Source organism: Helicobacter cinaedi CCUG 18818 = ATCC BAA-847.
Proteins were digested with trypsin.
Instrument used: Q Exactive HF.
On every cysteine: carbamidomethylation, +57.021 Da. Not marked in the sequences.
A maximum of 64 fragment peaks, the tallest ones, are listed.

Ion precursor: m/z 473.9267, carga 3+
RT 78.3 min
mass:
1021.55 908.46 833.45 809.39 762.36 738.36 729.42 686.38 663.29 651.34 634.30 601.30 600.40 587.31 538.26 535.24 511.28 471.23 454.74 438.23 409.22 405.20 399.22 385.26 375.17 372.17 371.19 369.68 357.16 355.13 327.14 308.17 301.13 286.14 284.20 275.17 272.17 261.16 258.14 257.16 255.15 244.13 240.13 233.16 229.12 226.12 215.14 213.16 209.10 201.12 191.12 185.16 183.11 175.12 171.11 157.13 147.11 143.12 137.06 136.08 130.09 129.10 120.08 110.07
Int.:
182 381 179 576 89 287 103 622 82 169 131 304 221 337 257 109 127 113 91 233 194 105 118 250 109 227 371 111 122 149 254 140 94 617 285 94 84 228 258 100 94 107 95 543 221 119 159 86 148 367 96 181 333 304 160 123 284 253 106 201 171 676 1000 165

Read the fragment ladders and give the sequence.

Precursor neutral mass is 1418.758 Da (m/z 473.9267, charge state 3+).

y ions: C-terminus first, starting mass water plus a proton (19.018):
y1 147.11: +128.09 = K
y2 275.17: +128.06 = Q
y3 438.23: +163.06 = Y
y4 601.30: +163.07 = Y
y5 738.36: +137.06 = H
y6 809.39: +71.03 = A
y7 908.46: +99.07 = V
y8 1021.55: +113.09 = L/I
MH+ exceeds the last y ion by 398.22, corresponding to a gap (residues unknown)

Here is the b series, read from the N-terminus and starting from a proton (1.007):
b2 229.12: +228.11 = a mass that would fit D + L/I, or E + V, or M + P
b3 286.14: +57.02 = G
b4 399.22: +113.08 = L/I

Sequence with mass gaps: <228.11>GLLVAHYYQK. I and L are not distinguished.

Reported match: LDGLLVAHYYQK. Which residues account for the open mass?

228.11 = LD (calculated 228.111)
Calculated mass 1418.756 Da; observed 1418.758 Da.

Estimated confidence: 99%
Fragment ions:
  110.07 H immonium
  129.10 y1-H2O
  130.09 y1-NH3
  136.08 Y immonium
  147.11 y1
  201.12 a2
  229.12 b2
  257.16 y2-H2O
  258.14 a3
  275.17 y2
  284.20 int(GLL)
  286.14 b3
  308.17 int(VAH)
  369.68 y5++
  372.17 int(AHY)
  399.22 b4
  405.20 y6++
  438.23 y3
  454.74 y7++
  471.23 int(VAHY)
  511.28 y8++
  601.30 y4
  738.36 y5
  809.39 y6
  908.46 y7
  1021.55 y8
Likely interfering peptide: LFVSDIPR, 2+, precursor 473.77. Ions: y1 175.12, b2 261.16, y2 272.17, y3 385.26, y5 587.31, y6 686.38, y7 833.45